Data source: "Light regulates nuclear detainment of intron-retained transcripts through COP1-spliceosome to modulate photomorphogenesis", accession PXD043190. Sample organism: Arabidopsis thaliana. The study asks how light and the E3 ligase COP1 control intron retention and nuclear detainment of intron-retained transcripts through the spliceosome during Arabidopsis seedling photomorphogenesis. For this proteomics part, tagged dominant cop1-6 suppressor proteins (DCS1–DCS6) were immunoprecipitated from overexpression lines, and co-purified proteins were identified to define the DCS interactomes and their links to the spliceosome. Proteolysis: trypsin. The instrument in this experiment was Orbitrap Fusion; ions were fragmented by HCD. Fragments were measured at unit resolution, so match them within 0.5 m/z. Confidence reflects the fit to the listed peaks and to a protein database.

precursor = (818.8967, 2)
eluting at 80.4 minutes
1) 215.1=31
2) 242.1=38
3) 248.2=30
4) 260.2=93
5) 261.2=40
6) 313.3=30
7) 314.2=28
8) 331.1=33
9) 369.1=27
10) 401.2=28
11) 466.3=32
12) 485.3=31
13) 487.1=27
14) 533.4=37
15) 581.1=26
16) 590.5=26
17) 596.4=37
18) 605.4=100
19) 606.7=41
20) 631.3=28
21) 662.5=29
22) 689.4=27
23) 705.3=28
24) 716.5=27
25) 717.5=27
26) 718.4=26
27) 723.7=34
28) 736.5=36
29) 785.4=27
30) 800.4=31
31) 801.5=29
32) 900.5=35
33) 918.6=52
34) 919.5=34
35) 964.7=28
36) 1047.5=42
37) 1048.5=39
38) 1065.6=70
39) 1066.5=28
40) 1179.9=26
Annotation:
- y2 +LQ, 260.2
- y3 +A, 331.1
- b2 +TI, 215.1
- b4 +GE, 401.2
- b8, 918.6
- b9 +F, 1065.6
- y2-H2O, 242.1
- y3-H2O, 313.3
- b9-H2O, 1047.5
- b8 iso1, 919.5
- b9 iso1, 1066.5
Sequence: TIGEMEQEFLQALQ
Reliability: 90%
Elemental formula: C71H113N17O25S
Monoisotopic mass: 1635.7814 Da
Error: -1.6 ppm
Cleavages seen: 6 of 13
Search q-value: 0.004
Order taken from the database: T1-I2, G3-E4, M5-E8, L10-Q11, L13-Q14